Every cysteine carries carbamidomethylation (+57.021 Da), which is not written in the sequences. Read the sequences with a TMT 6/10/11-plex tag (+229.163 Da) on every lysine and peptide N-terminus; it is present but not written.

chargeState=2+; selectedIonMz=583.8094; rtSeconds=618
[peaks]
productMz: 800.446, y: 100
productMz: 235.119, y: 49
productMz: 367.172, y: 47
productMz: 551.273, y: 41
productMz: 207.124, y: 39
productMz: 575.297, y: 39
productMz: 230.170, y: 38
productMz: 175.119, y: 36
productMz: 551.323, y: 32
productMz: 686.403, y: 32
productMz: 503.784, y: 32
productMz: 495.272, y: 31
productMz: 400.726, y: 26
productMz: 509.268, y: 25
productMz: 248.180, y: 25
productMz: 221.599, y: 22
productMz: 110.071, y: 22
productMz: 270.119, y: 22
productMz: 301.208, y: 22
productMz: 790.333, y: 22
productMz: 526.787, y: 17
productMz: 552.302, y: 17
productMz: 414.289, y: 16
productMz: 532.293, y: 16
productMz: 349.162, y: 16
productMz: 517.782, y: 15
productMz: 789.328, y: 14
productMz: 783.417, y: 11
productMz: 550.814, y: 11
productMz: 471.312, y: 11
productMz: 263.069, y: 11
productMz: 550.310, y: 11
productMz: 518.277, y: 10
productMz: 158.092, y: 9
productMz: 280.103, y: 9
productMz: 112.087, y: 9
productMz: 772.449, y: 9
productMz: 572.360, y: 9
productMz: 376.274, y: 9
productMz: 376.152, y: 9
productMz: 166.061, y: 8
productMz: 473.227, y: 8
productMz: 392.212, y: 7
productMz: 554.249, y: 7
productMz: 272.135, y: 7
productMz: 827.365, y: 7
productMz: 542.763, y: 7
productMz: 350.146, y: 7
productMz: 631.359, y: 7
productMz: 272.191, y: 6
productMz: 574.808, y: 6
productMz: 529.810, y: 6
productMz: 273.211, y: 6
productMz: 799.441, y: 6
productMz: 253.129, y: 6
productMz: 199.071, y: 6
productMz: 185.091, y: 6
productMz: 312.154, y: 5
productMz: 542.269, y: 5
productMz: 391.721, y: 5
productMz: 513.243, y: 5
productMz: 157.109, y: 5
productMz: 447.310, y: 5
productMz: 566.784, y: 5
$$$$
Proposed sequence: AIGTNNPHN (confident)
Modifications: only the fixed ones; Formula: C46[13C]4H80N15[15N]O16; Mass error: -0.0 ppm; Intensity explained: 42%; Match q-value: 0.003; Species: Oceanidesulfovibrio marinus; Cleavage: one end was not made by the enzyme
What each peak is:
800.446,b6
367.172,y3
575.297,precursor-NH3++
230.170,whole tag
686.403,b5
509.268,b8-NH3++
110.071,immonium H
270.119,y2
301.208,b1
414.289,b2
349.162,y3-H2O
517.782,b8++
783.417,b6-NH3
471.312,b3
772.449,a6
572.360,b4
350.146,y3-NH3
574.808,precursor-H2O++
273.211,a1

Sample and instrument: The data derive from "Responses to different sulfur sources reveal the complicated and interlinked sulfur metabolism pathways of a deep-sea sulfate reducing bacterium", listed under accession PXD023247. The sample was taken from Oceanidesulfovibrio marinus. Sample conditions: run type: fraction series; strain: CS1; material: cells. The proteins underwent trypsin digestion. Instrument: Q Exactive Plus (fragmentation by HCD).